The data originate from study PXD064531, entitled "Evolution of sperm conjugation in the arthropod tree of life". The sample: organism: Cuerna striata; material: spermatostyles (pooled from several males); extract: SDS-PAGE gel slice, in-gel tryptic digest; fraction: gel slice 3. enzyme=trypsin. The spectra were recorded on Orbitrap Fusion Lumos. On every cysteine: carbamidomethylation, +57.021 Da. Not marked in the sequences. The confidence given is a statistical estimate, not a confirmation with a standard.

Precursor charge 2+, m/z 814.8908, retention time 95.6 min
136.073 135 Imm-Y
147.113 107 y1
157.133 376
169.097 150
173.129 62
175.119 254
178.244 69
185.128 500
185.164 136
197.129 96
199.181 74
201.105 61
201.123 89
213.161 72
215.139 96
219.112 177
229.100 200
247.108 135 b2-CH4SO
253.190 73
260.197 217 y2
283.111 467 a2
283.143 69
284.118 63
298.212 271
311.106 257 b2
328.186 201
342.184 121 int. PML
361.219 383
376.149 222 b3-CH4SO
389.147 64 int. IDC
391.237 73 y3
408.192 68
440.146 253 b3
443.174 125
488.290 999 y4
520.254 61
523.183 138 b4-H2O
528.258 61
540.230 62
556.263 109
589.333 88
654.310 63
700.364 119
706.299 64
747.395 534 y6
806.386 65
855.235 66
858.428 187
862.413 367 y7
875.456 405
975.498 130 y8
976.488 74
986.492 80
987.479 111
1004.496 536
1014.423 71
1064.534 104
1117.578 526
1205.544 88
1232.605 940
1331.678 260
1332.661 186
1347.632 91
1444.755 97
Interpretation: M[Oxidation]YETLIDCVPMLK
Estimated probability: 99%
Competing matches: -
PTMs: oxidation on M1
Elemental formula: C71H117N15O22S3
Calculated monoisotopic mass: 1627.7660 Da
Precursor mass error: +0.7 ppm
Explained intensity: 34%
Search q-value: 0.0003
Protein match: cAMP-dependent protein kinase type II regulatory subunit (g.43130, A0A1B6ENV6)
Precursor neutral mass: 1627.767 Da
Probable co-eluting peptide: AILVDLEQGTLDSVR (2+, m/z 814.95): 175.119 = y1 | 185.128 = b2 | 298.212 = b3 | 361.219 = y3 | 589.333 = y5 | 875.456 = y8 | 1004.496 = y9 | 1117.578 = y10 | 1232.605 = y11 | 1331.678 = y12 | 1444.755 = y13